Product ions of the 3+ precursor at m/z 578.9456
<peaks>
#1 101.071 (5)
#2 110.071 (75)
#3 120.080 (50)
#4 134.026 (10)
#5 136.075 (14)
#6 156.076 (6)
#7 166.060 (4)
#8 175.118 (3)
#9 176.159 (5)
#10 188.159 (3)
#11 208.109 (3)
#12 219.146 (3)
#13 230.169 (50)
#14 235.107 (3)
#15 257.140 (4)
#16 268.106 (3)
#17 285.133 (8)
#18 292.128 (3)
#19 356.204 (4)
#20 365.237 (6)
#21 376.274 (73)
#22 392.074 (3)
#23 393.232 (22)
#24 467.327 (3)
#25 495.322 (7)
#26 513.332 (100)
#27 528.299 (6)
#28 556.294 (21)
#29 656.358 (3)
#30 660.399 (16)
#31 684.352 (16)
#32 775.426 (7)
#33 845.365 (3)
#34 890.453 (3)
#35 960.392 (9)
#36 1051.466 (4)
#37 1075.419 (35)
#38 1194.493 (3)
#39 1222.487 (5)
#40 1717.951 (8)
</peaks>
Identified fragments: 376.274 y1, 513.332 y2, 660.399 y3, 775.426 y4, 890.453 y5, 393.232 b1, 556.294 b2, 845.365 b4, 960.392 b5, 1075.419 b6, 1222.487 b7, 495.322 y2-H2O, 365.237 a1, 528.299 a2, 1194.493 a7, 257.140 internal-FH-CO, 285.133 internal-FH, 110.071 imm. H, 120.080 imm. F, 136.075 imm. Y, 230.169 intact tag
Peptide: [+229.1629]-YYQ[+0.9840]C[+57.0215]DDFHK[+229.1629] - very likely
Modifications: a TMT 6/10/11-plex tag on the N-terminus, deamidation on Q3, carbamidomethylation on C4 and a TMT 6/10/11-plex tag on K9
Calculated monoisotopic mass: 1733.8125 Da
Matched intensity: 85%
Backbone bonds with an ion: 7 of 8
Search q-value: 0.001
Stretches of unproven order: Q3-C4

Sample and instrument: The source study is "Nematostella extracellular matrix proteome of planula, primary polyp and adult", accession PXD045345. This one is from Nematostella vectensis. Recorded for this sample: material: decellularized mesoglea (extracellular matrix). Protein cleavage by trypsin. Spectra from Q Exactive.